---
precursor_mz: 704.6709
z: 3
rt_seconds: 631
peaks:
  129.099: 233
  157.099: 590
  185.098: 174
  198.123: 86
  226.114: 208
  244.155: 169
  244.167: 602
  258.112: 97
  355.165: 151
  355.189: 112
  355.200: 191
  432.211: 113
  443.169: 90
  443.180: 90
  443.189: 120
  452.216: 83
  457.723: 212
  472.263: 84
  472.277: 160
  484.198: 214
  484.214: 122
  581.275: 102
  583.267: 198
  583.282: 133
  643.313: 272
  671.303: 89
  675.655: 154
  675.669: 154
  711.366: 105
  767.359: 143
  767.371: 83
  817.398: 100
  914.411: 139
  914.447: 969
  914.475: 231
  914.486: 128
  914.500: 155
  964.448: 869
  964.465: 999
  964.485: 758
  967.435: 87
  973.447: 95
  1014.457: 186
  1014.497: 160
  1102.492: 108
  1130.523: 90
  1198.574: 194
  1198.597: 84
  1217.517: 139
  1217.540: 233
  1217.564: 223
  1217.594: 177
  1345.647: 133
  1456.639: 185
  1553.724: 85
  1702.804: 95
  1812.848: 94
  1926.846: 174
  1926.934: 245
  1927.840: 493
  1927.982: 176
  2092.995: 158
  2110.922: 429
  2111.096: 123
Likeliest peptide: SPPQEEVKSSEPTEDVEPK (99%)
Intensity explained: 45%; Backbone bonds with an ion: 10 of 18; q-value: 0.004; Taxon: Homo sapiens; Order not fixed by the main ion series: P3-Q4, E5-V7, S10-E11, T13-D15, V16-E17, P18-K19
Assignments: {"a(2)": 157.099, "y(2)": 244.167, "internal PQE": 355.165, "y(3)-H2O": 355.200, "internal KSSE": 432.211, "internal PTED": 443.180, "internal PPQE": 452.216, "y(8)++": 457.723, "y(4)": 472.277, "internal PQEE": 484.198, "internal PQEEV": 583.267, "y(17)+++": 643.313, "y(18)+++": 675.669, "internal PQEEVK": 711.366, "b(7)": 767.359, "y(7)": 817.398, "y(8)": 914.447, "y(17)++": 964.465, "y(10)": 1130.523, "b(11)": 1198.574, "y(11)": 1217.564, "y(12)": 1345.647, "y(15)": 1702.804, "y(16)-H2O": 1812.848}

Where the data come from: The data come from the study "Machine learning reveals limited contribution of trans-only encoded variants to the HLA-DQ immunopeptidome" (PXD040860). The sample was taken from Homo sapiens. Conditions of this sample: run type: fraction series; strain: IHW09052; material: HLA-homozygous B lymphoblastoid cells; medium: RPMI with 15% fetal bovine serum and sodium pyruvate; extract: HLA-DQ-bound peptides (SPVL3 antibody affinity eluate); fraction: RP-HPLC fraction 16. Take into account that no protease digestion was applied to these peptides. Note that the instrument was TripleTOF 5600.